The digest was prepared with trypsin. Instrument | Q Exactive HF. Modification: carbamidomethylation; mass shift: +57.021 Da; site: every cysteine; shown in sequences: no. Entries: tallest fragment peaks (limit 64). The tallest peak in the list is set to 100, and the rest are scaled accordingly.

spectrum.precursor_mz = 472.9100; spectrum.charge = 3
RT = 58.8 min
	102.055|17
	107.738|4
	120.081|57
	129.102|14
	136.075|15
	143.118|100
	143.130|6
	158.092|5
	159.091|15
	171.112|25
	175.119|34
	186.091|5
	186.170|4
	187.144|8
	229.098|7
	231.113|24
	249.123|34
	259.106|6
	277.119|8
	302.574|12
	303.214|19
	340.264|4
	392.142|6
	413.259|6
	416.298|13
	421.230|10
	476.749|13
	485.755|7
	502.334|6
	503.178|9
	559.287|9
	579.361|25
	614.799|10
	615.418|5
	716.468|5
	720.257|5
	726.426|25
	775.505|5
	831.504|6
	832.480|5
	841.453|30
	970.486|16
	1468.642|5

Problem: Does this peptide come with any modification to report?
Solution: No modification to report.

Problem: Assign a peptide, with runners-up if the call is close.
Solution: GLEFEDFYIKR, 0.99

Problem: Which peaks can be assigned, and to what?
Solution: imm(E) = 102.06 | imm(F) = 120.08 | imm(Y) = 136.08 | a2 = 143.12 | y1-NH3 = 158.09 | b2 = 171.11 | y1 = 175.12 | EF-CO internal = 249.12 | EF-H2O internal = 259.11 | EF internal = 277.12 | y2 = 303.21 | FED internal = 392.14 | y3 = 416.30 | y6++ = 421.23 | y7-H2O++ = 476.75 | y7++ = 485.76 | y8++ = 559.29 | y4 = 579.36 | y9-H2O++ = 614.80 | y5 = 726.43 | y6 = 841.45 | y7 = 970.49

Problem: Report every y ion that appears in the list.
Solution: y1, y2, y3, y4, y5, y6, y7 and y8.

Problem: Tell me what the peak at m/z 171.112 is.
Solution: Ion b2 is the peak at m/z 171.112: the first 2 residues (GL), charge 1+.